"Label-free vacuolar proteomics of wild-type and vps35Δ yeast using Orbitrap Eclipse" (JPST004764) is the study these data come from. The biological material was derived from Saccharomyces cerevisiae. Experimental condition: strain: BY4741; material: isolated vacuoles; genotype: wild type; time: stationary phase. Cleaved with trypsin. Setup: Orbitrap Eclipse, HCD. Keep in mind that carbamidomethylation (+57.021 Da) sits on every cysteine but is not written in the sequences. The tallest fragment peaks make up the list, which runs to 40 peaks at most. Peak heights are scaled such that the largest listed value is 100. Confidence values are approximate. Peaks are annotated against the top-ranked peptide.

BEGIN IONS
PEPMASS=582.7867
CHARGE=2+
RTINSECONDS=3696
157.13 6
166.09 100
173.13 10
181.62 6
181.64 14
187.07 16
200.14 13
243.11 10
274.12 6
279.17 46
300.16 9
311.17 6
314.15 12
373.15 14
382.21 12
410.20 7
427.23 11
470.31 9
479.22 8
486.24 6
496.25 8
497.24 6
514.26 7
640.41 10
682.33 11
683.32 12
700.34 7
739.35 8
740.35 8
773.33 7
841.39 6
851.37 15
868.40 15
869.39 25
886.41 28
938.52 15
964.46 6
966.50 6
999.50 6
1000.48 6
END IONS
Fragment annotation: 166.09 is y1 +F; 279.17 is y2 +L; 427.23 is b5; 514.26 is b6 +S; 700.34 is b7 +W; 886.41 is b9 +GE; 999.50 is b10 +L; 410.20 is b5-NH3; 496.25 is b6-H2O; 497.24 is b6-NH3; 682.33 is b7-H2O; 683.32 is b7-NH3; 739.35 is b8-H2O; 740.35 is b8-NH3; 868.40 is b9-H2O; 869.39 is b9-NH3; 157.13 is a2; 187.07 is internal-GE; 243.11 is internal-AGN; 274.12 is internal-SW; 300.16 is internal-GEL; 314.15 is internal-AGNA; 373.15 is internal-WGE; 486.24 is internal-WGEL
Peptide call: LAGNASWGELF [80%] or LAGNASWGEIF [20%]